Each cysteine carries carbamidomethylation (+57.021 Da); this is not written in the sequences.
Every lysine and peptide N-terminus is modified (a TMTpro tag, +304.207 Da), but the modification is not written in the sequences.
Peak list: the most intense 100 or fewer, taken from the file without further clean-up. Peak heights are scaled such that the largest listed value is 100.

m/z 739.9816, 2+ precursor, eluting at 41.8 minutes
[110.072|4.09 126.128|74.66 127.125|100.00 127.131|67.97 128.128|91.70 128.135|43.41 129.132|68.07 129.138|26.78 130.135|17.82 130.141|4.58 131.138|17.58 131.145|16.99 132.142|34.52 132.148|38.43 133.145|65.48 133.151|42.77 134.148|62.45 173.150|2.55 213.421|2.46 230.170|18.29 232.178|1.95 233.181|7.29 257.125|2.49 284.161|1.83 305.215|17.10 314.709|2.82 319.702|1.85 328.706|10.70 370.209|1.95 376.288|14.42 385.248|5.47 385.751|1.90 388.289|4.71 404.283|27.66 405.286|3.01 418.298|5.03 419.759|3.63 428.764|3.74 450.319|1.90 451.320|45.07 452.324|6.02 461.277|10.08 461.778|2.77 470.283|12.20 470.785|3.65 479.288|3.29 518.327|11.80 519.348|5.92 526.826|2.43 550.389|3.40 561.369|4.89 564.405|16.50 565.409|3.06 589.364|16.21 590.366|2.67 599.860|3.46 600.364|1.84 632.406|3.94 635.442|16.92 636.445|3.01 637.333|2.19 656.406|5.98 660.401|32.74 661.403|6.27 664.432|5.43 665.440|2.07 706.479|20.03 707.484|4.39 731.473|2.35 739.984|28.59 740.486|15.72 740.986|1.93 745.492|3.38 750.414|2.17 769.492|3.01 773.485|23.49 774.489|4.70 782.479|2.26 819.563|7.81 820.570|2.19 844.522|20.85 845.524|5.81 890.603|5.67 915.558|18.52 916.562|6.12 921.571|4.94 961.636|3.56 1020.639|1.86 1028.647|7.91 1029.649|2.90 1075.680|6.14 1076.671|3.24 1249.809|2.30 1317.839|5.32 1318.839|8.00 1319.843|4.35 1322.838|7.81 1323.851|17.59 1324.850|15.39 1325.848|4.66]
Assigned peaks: 451.320 -> y1 +K; 564.405 -> y2 +I; 635.442 -> y3 +A; 706.479 -> y4 +A; 819.563 -> y5 +I; 890.603 -> y6 +A; 961.636 -> y7 +A; 1075.680 -> y8 +N; 404.283 -> b1 +V; 518.327 -> b2 +N; 589.364 -> b3 +A; 660.401 -> b4 +A; 773.485 -> b5 +I; 844.522 -> b6 +A; 915.558 -> b7 +A; 1028.647 -> b8 +I; 376.288 -> a1; 561.369 -> a3; 632.406 -> a4; 745.492 -> a5; 731.473 -> precursor-NH3++; 739.984 -> precursor++; 257.125 -> int NAA; 370.209 -> int NAAI; 305.215 -> intact tag; 126.128 -> reporter; 127.125 -> reporter; 127.131 -> reporter; 128.128 -> reporter; 128.135 -> reporter; 129.132 -> reporter; 129.138 -> reporter; 130.135 -> reporter; 130.141 -> reporter; 131.138 -> reporter; 131.145 -> reporter; 132.142 -> reporter; 132.148 -> reporter; 133.145 -> reporter; 133.151 -> reporter; 134.148 -> reporter; 405.286 -> b1 isotope; 452.324 -> y1 isotope; 565.409 -> y2 isotope; 590.366 -> b3 isotope; 636.445 -> y3 isotope; 661.403 -> b4 isotope; 707.484 -> y4 isotope; 740.486 -> precursor++ isotope; 740.986 -> precursor++ 2nd isotope; 774.489 -> b5 isotope; 820.570 -> y5 isotope; 845.524 -> b6 isotope; 916.562 -> b7 isotope; 1029.649 -> b8 isotope
First choice: VNAAIAAIK
Est. probability: 99%
Mass error: +0.6 ppm; Cleavages seen: 8 of 8; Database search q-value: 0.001

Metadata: The sample material stems from Homo sapiens. Sample details: material: cells; health: childhood B cell precursor acute lymphoblastic leukemia; extract: soluble protein after heat treatment; fraction: 56. The proteins underwent trypsin digestion. Setup: Q Exactive HF, HCD.